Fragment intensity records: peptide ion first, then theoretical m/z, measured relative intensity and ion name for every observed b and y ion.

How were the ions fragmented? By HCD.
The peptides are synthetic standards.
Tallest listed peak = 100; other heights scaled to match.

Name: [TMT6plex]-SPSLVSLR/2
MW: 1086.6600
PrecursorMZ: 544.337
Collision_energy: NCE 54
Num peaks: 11
175.119 100 y1
288.203 14 y2
317.202 69 b1
375.235 10 y3
474.303 12 y4
501.287 98 b3
587.388 12 y5
614.371 36 b4
674.420 5 y6
713.440 5 b5
771.472 10 y7

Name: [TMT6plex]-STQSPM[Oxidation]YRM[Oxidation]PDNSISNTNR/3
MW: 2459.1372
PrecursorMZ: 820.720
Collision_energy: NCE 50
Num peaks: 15
175.119 81 y1
289.162 21 y2
317.202 53 b1
390.210 11 y3
418.250 58 b2
504.252 14 y4
546.308 91 b3
591.284 22 y5
633.341 100 b4
704.369 17 y6
730.393 9 b5
791.401 15 y7
905.444 66 y8
1020.470 6 y9
1117.523 28 y10

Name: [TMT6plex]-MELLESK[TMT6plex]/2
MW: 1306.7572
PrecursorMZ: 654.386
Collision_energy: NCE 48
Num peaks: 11
361.211 46 b1
376.276 19 y1
463.308 26 y2
490.253 100 b2
592.350 12 y3
603.337 36 b3
705.434 7 y4
716.421 12 b4
818.518 3 y5
845.464 6 b5
947.561 1 y6

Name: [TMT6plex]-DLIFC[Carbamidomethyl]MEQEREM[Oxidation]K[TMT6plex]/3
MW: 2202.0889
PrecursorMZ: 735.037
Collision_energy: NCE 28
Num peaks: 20
345.197 100 b1
376.276 35 y1
404.731 84 y4^2
458.281 54 b2
469.252 14 y5^2
523.311 23 y2
533.282 79 y6^2
571.365 75 b3
652.354 23 y3
718.434 58 b4
743.339 21 y9^2
776.378 37 b10^2
816.873 60 y10^2
840.900 26 b11^2
873.415 37 y11^2
878.464 25 b5
929.957 44 y12^2
1009.505 21 b6
1138.547 40 b7
1395.649 12 b9

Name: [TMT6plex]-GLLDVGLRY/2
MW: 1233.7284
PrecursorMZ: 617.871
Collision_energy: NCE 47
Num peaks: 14
182.081 2 y1
287.192 20 b1
338.182 4 y2
400.276 26 b2
451.266 2 y3
508.288 3 y4
513.360 16 b3
607.356 35 y5
628.387 100 b4
722.383 3 y6
727.455 11 b5
784.477 25 b6
835.467 2 y7
948.551 1 y8

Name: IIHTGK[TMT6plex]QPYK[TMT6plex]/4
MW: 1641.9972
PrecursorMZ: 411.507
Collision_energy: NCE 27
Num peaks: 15
227.175 2 b2
318.700 36 y3^2
336.545 14 b7^3
364.234 7 b3
368.896 5 b8^3
376.276 100 y1
440.284 23 b6^2
465.282 2 b4
472.950 7 y8^3
504.314 65 b7^2
510.645 5 y9^3
539.339 32 y2
589.869 2 y6^2
636.392 25 y3
640.392 4 y7^2

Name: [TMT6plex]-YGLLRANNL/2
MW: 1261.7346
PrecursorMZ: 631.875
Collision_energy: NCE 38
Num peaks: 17
132.102 4 y1
246.145 11 y2
360.188 3 y3
393.234 36 b1
416.766 36 b5^2
450.255 25 b2
452.284 5 b6^2
509.306 24 b7^2
563.339 100 b3
566.327 30 b8^2
587.326 10 y5
676.423 56 b4
700.410 9 y6
813.494 5 y7
870.516 42 y8
903.561 2 b6
1017.604 3 b7

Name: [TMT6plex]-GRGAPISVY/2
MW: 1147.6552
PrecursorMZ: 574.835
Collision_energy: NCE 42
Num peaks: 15
182.081 56 y1
281.150 13 y2
286.179 24 b4^2
287.192 4 b1
334.706 84 b5^2
391.248 56 b6^2
434.764 100 b7^2
443.293 18 b2
484.298 18 b8^2
500.314 7 b3
571.351 22 b4
578.318 4 y5
668.404 22 b5
781.488 27 b6
868.520 67 b7

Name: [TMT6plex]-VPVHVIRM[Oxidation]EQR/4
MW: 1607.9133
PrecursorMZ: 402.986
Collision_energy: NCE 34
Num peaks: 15
175.119 7 y1
303.178 19 y2
329.239 100 b1
331.713 23 b4^2
344.229 2 b7^3
362.194 9 y8^3
381.247 6 b5^2
424.724 8 y6^2
426.291 9 b2
427.568 1 y10^3
432.220 2 y3
437.789 1 b6^2
474.258 18 y7^2
525.360 48 b3
542.788 10 y8^2

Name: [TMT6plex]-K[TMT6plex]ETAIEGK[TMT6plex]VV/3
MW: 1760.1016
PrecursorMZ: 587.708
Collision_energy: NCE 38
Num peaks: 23
118.086 2 y1
217.155 2 y2
294.218 8 b1^2
358.739 33 b2^2
409.263 39 b3^2
444.781 69 b4^2
501.323 41 b5^2
565.845 40 b6^2
574.413 4 y3
587.848 100 y9^2
594.355 6 b7^2
631.434 40 y4
716.471 4 b2
760.477 41 y5
817.518 5 b3
873.561 13 y6
888.555 9 b4
944.598 10 y7
1001.640 5 b5
1045.646 8 y8
1130.682 5 b6
1174.688 6 y9
1187.704 2 b7

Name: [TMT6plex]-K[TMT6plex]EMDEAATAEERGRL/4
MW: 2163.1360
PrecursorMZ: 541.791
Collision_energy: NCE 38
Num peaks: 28
132.102 4 y1
251.166 26 y4^2
288.203 3 y2
294.218 12 b1^2
315.688 100 y5^2
345.224 13 y3
358.739 29 b2^2
380.209 2 y6^2
415.728 3 y7^2
424.259 10 b3^2
466.251 3 y8^2
481.773 80 b4^2
501.326 2 y4
501.770 4 y9^2
537.289 32 y10^2
546.294 77 b5^2
581.813 74 b6^2
587.428 2 b1
601.810 24 y11^2
607.314 2 b12^3
617.331 51 b7^2
626.321 9 b13^3
667.855 20 b8^2
703.374 8 b9^2
767.895 13 b10^2
789.365 4 y14^2
832.416 2 b11^2
1091.581 1 b5